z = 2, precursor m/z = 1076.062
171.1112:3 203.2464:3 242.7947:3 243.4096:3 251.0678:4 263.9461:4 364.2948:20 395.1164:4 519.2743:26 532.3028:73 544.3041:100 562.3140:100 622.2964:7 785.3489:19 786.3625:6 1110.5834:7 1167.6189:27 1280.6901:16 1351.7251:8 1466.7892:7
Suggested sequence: VANAESLNAIGVLIYMDQTK picked at isotope +1 - 0.85
Modifications: none
Elemental formula: C94H156N24O31S
Matched intensity: 12%
Bonds covered: 5 of 19
Protein match: Transferrin receptor protein 1 (TFRC, P02786)
Residues: 268-287
Measured neutral mass: 2150.109 Da (M+1 peak)
Explained peaks:
  785.35 y6+
  1280.69 y11+
  1351.73 y12+
  1110.58 y9+
  171.11 b2+

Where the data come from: Organism of origin: Homo sapiens. Recorded for this sample: strain: U2OS; treatment: untreated; time: 0 h; extract: His10-SUMO-2 conjugate purification (denaturing). Enzyme used for proteolysis: trypsin. Fragmentation = HCD.